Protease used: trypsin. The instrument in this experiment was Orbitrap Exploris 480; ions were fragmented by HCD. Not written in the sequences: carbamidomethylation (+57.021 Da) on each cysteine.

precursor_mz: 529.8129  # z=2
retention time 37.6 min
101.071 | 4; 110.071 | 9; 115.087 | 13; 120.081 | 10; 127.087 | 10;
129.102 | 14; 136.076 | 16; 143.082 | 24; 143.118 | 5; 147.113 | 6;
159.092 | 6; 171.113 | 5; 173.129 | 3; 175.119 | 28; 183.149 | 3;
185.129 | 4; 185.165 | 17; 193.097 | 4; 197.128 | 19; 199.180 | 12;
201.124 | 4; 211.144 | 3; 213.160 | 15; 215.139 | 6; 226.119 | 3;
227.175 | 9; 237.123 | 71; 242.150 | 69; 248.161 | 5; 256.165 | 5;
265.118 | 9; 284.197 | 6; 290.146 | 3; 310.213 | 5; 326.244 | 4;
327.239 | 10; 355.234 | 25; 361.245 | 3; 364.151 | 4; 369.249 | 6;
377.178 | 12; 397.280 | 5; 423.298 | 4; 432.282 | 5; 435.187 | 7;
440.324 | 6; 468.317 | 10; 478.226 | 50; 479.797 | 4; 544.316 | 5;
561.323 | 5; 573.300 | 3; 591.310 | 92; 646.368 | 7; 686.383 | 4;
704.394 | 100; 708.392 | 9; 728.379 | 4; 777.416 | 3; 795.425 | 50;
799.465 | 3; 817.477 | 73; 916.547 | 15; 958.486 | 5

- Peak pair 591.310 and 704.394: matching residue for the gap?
  Gap: 113.084 | Match: leucine or isoleucine (L/I) | Residue mass: 113.084

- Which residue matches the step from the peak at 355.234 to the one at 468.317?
  The interval measures 113.083 and matches leucine or isoleucine (L/I), residue mass 113.084.

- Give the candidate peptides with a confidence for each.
  AAVLLLTSDR [firm]

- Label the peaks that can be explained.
  115.087: a2 | 143.082: b2 | 143.118: int AV-28 | 171.113: int AV | 175.119: y1 | 185.165: int VL-28 | 197.128: int LT-18 | 199.180: int LL-28 | 213.160: int VL | 215.139: int LT | 227.175: int LL | 242.150: b3 | 284.197: int AVL | 290.146: y2 | 326.244: int VLL | 327.239: a4 | 355.234: b4 | 377.178: y3 | 397.280: int AVLL | 440.324: a5 | 468.317: b5 | 478.226: y4 | 573.300: y5-18 | 591.310: y5 | 686.383: y6-18 | 704.394: y6 | 799.465: y7-18 | 817.477: y7 | 916.547: y8
Probably co-isolated: TYSFEALTK/2 at m/z 530.27, with 147.113: y1 | 248.161: y2 | 265.118: b2 | 361.245: y3 | 432.282: y4 | 561.323: y5 | 708.392: y6 | 795.425: y7 | 958.486: y8